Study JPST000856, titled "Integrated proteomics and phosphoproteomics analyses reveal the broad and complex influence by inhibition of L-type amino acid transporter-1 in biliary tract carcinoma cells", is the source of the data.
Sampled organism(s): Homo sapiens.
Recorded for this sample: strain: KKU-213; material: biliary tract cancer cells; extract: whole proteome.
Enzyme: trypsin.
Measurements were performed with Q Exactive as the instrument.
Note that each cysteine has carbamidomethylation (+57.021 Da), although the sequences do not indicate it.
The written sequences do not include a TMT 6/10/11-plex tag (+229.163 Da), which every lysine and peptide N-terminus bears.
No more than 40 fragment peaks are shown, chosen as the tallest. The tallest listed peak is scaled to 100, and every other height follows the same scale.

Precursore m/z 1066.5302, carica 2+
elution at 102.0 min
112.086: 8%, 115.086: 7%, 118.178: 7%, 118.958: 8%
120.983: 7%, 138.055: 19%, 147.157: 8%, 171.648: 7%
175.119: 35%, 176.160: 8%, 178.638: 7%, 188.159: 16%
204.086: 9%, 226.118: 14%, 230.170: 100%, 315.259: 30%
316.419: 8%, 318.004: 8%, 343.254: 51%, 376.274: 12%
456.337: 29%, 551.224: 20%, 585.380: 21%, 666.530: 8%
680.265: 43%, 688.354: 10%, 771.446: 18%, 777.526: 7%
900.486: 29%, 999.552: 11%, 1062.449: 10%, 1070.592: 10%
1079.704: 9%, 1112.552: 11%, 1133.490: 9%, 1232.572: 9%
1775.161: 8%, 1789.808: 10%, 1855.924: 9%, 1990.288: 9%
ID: LLEGEEVAGPLDESCER (prob. 90%)
PTMs: only the fixed ones; Molecular formula: C86[13C]4H147N22[15N]O34S; Error: +7.1 ppm; Intensity explained: 66%; Backbone bonds with an ion: 10 of 16; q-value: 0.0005; Protein: SH2 domain-containing protein 3A (SH2D3A, Q9BRG2); Location: 480-496; Organism: Homo sapiens; Stretches of unproven order: G4-E5, G9-D12, S14-E16
Matched peaks:
mz,ion
112.086,Imm-R-NH3
175.119,y1
226.118,int(AGP)
230.170,intact tag
315.259,a1
343.254,b1
456.337,b2
551.224,y4
585.380,b3
680.265,y5
771.446,b5
900.486,b6
999.552,b7
1062.449,y9
1070.592,b8
1133.490,y10